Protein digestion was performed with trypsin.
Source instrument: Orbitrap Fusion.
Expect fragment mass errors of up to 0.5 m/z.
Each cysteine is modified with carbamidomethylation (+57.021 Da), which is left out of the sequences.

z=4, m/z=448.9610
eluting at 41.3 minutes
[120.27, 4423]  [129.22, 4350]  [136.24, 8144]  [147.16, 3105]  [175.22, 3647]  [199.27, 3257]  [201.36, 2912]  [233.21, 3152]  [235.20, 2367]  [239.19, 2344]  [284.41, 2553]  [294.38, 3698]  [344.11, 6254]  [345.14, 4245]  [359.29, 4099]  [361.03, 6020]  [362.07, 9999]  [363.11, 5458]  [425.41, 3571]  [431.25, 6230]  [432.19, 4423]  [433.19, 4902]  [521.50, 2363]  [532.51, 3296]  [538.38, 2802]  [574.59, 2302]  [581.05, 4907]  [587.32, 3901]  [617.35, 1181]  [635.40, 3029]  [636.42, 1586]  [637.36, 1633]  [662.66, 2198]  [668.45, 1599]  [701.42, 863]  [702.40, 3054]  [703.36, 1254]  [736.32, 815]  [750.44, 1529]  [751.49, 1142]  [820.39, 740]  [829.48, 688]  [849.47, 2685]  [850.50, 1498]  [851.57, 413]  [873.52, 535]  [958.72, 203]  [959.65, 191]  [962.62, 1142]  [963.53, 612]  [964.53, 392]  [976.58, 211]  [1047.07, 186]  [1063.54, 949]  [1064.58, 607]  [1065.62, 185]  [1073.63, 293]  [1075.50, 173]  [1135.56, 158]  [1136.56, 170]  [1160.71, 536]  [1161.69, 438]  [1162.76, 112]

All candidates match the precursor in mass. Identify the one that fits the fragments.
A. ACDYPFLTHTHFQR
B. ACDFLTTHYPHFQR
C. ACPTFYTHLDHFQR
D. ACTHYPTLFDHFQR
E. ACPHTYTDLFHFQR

It is D, ACTHYPTLFDHFQR. Match counts for b and y ions: 6 for A, 6 for B, 7 for C, 15 for D and 10 for E.

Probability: 99%
Ions assigned:
120.27 → F immonium
136.24 → Y immonium
175.22 → y1
294.38 → y4 2+
425.41 → y6 2+
521.50 → y12 3+
532.51 → y8 2+
581.05 → y9 2+
587.32 → y4
662.66 → y10 2+
702.40 → y5
703.36 → y5 isotope
849.47 → y6
850.50 → y6 isotope
962.62 → y7
963.53 → y7 isotope
1063.54 → y8
1064.58 → y8 isotope
1073.63 → b9-H2O
1160.71 → y9
1161.69 → y9 isotope